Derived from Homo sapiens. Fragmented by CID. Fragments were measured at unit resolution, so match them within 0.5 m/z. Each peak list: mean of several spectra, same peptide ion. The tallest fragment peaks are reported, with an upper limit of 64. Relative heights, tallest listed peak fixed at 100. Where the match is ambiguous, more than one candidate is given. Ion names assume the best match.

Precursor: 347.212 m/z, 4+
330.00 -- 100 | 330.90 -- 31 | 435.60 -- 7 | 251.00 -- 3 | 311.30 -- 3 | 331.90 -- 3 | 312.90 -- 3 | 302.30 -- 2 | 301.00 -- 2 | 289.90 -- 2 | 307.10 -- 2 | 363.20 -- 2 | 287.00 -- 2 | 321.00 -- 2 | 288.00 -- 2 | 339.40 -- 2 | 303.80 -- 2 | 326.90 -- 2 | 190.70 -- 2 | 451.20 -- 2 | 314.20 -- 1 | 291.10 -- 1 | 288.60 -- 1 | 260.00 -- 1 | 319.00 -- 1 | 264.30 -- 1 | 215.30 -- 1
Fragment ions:
ion	m/z
y6^2	330.00
Proposed sequence: Q[Gln->pyro-Glu]KFVLKTPKGTR
Confidence in the match: 0.50